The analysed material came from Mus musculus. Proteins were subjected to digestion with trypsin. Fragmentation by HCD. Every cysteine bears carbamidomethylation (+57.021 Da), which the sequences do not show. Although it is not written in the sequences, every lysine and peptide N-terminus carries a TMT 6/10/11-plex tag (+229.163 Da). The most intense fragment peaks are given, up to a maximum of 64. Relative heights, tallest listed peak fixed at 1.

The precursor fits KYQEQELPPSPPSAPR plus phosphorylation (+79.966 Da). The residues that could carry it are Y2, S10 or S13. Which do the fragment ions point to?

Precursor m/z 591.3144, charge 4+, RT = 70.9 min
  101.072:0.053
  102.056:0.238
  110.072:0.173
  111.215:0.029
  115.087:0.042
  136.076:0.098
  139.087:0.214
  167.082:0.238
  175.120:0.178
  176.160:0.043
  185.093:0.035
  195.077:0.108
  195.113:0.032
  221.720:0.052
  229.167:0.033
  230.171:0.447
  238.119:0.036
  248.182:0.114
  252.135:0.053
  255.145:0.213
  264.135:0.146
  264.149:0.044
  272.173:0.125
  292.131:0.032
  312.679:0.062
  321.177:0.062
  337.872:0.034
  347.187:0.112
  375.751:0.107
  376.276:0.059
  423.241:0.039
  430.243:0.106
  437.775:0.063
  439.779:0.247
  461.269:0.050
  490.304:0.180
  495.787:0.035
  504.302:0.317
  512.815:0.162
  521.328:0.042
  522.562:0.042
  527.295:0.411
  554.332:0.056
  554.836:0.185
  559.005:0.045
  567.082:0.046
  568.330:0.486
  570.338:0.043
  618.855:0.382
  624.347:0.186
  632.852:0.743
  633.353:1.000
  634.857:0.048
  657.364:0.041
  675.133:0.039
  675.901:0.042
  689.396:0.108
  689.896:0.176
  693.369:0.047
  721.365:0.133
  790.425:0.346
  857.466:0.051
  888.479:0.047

Placement on S10 fits y6++ at 312.679, y4 at 430.243 and y5 at 527.295; placement on S13 does not. Ion(s) b4++ at 504.302, b5++ at 568.330 and b6++ at 632.852: match for S10, no match for Y2. Position of the modification: S10. Written out: KYQEQELPPS(ph)PPSAPR.

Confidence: confident, 99%
Marked peaks: 175.120 [y1 +R], 272.173 [y2 +P], 430.243 [y4 +SA], 527.295 [y5 +P], 264.149 [y5++], 624.347 [y6 +P], 312.679 [y6++], 375.751 [b2++ +KY], 439.779 [b3++ +Q], 504.302 [b4++ +E], 568.330 [b5++ +Q], 632.852 [b6++ +E], 689.396 [b7++ +L], 255.145 [y2-NH3], 693.369 [y7-H3PO4], 347.187 [y7-H3PO4++], 790.425 [y8-H3PO4], 495.787 [b4-NH3++], 167.082 [internal PS-H2O], 185.093 [internal PS], 195.113 [internal PP], 264.135 [internal YQ-CO], 292.131 [internal YQ], 101.072 [imm(Q)], 102.056 [imm(E)], 136.076 [imm(Y)], 230.171 [tag ion], 633.353 [b6++ isotope], 689.896 [b7++ isotope]